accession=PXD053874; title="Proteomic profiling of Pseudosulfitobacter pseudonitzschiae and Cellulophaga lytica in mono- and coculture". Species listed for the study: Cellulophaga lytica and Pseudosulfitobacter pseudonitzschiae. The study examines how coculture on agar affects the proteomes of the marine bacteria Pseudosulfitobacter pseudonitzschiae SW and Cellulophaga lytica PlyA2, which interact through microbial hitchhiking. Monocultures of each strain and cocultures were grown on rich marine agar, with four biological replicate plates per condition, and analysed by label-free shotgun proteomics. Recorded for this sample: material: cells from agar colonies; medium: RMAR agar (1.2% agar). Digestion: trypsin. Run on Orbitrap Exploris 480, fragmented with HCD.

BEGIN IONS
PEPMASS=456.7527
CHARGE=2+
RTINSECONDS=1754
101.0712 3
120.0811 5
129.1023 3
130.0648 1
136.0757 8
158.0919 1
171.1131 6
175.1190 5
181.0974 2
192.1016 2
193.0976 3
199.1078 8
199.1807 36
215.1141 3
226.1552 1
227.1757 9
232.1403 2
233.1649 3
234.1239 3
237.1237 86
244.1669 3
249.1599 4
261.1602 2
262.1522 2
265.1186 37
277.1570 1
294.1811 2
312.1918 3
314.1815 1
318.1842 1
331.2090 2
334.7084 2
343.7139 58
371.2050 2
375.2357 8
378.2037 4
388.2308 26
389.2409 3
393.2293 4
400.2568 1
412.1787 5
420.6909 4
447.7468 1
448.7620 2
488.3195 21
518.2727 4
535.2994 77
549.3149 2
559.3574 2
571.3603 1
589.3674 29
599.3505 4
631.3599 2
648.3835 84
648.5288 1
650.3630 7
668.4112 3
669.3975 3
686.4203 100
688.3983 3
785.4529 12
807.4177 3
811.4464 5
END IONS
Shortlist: {"TYIFGVGR": 0.99}
Modified residues: none
Formula: C43H65N11O11
Precursor mass error: +4.8 ppm
Share of listed intensity explained: 50%
Backbone bonds with an ion: 7 of 7
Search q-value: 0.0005
Protein's organism: Cellulophaga lytica
Stretches of unproven order: none
Fragment matches: 120.0811 = Imm-F, 136.0757 = Imm-Y, 158.0919 = y(1)-NH3+, 175.1190 = y(1)+, 215.1141 = y(2)-NH3+, 232.1403 = y(2)+, 233.1649 = internal IF-CO, 237.1237 = a(2)+, 249.1599 = internal YI-CO, 261.1602 = internal IF, 265.1186 = b(2)+, 277.1570 = internal YI, 314.1815 = y(3)-NH3+, 318.1842 = internal IFG, 331.2090 = y(3)+, 371.2050 = y(4)-NH3+, 378.2037 = b(3)+, 388.2308 = y(4)+, 447.7468 = prec-H2O++, 518.2727 = y(5)-NH3+, 535.2994 = y(5)+, 631.3599 = y(6)-NH3+, 648.3835 = y(6)+, 811.4464 = y(7)+